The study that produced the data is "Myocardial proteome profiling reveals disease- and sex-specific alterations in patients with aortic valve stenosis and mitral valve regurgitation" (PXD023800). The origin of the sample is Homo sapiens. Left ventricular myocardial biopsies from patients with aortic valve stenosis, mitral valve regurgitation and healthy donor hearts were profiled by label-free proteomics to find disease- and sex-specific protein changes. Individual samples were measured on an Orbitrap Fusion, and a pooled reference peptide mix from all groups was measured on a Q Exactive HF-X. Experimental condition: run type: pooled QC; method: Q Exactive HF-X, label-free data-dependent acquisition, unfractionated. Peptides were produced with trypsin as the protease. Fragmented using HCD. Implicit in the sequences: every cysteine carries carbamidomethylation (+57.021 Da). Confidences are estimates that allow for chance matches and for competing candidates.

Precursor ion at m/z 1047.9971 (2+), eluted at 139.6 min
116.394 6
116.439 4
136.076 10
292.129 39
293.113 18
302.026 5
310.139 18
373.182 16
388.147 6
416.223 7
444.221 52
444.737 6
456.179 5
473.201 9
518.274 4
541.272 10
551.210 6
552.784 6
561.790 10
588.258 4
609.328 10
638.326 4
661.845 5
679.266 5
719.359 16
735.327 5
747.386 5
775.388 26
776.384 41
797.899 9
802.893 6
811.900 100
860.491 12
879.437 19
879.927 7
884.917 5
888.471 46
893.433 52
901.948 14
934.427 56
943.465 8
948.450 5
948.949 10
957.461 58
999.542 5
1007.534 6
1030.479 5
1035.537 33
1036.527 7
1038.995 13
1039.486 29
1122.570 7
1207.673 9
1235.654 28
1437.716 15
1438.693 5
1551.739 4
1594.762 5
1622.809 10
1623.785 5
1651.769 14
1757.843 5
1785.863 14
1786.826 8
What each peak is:
811.900  b15 2+
957.461  b17 2+
893.433  b16 2+
444.221  b4
888.471  b8
776.384  b14 2+
292.129  y2-H2O
1035.537  b9
1039.486  p-NH3 2+
1235.654  b11
775.388  b7
310.139  y2
293.113  y2-NH3
719.359  b13 2+
373.182  b3
1437.716  b13
1785.863  b16
1651.769  y14
1038.995  p-H2O 2+
609.328  b11-H2O 2+
561.790  b10 2+
1622.809  b15
948.949  b17-NH3 2+
136.076  imm(Y)
541.272  b5
473.201  y3
416.223  a4
1122.570  b10
552.784  b10-H2O 2+
388.147  internal SDNA
802.893  b15-H2O 2+
884.917  b16-NH3 2+
661.845  b12 2+
948.450  b17-H2O 2+
747.386  a7
456.179  y3-NH3
638.326  b6
1551.739  b14
518.274  b9 2+
Best hit: RSEAPPHIFSISDNAYQY
How sure: 99%
Modified residues: none
Monoisotopic mass: 2093.9807 Da
Mass error: -0.5 ppm
Explained intensity: 77%
Bond coverage: 15 of 17
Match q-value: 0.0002
Measured neutral mass: 2093.980 Da